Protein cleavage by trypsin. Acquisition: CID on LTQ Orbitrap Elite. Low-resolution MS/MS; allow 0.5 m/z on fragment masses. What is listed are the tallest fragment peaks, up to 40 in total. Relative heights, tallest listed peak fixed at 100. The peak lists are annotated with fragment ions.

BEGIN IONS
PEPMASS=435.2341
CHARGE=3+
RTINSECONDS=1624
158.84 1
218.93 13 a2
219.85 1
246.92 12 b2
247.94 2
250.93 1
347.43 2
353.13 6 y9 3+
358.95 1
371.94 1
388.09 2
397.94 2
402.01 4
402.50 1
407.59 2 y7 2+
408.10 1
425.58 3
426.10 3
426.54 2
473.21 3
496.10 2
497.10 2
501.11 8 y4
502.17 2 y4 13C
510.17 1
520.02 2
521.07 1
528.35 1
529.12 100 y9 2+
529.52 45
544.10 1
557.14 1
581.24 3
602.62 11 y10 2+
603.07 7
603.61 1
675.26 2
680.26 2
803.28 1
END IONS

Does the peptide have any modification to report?
None to report.

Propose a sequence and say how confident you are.
VFWGGQKPTQR [firm]

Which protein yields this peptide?
Alcohol dehydrogenase (A4U53_03580, A0A179BNB9, Rhizobium leguminosarum), residues 83 to 93; the same sequence is also encoded elsewhere (other genes: 18).

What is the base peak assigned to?
The signal at m/z 529.12 is annotated y9 2+: the last 9 residues (WGGQKPTQR), charge 2+.